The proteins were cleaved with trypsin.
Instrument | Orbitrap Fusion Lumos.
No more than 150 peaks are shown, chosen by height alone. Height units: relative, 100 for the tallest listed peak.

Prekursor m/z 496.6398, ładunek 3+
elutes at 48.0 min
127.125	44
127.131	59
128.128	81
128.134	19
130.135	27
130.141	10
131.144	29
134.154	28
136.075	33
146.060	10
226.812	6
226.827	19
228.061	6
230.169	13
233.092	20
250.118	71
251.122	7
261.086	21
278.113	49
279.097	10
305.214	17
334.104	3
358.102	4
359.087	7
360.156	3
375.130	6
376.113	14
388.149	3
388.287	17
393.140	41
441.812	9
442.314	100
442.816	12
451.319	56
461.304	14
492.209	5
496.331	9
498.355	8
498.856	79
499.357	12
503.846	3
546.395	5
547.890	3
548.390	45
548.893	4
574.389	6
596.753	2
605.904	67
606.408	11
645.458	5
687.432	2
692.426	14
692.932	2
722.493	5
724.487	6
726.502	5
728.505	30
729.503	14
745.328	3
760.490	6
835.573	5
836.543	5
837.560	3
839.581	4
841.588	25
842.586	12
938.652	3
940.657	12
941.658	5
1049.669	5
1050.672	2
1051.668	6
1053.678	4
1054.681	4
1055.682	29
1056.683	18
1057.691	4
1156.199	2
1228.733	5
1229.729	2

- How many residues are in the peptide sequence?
  7 residues.

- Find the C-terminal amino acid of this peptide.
  Lysine, i.e. K.

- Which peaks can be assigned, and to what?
  451.32 = y1 +K(tmtpro), 442.31 = y2²⁺ +K(tmtpro), 498.86 = y3²⁺ +I, 548.39 = y4²⁺ +V, 605.90 = y5²⁺ +D, 687.43 = y6²⁺ +Y, 278.11 = b2 +NY, 393.14 = b3 +D, 492.21 = b4 +V, 261.09 = b2-NH3, 375.13 = b3-H2O, 376.11 = b3-NH3, 250.12 = a2, 279.10 = int. YD, 546.40 = int. IK(tmtpro), 645.46 = int. VIK(tmtpro), 760.49 = int. DVIK(tmtpro), 136.08 = imm Y, 305.21 = cleaved tag, 127.13 = reporter ion, 127.13 = reporter ion, 128.13 = reporter ion, 128.13 = reporter ion, 130.14 = reporter ion, 130.14 = reporter ion, 131.14 = reporter ion, 134.15 = reporter ion, 251.12 = a2 M+1, 442.82 = y2²⁺ M+1, 499.36 = y3²⁺ M+1, 548.89 = y4²⁺ M+1, 606.41 = y5²⁺ M+1

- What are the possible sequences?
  {"NYDVIK(tmtpro)K(tmtpro)": "high"}

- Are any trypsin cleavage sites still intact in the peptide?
  The chain stayed uncut after K6, which makes 1.

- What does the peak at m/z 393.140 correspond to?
  At m/z 393.140 the ion is b3, which denotes the first 3 residues (NYD), charge 1+.

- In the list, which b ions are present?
  b2, b3 and b4.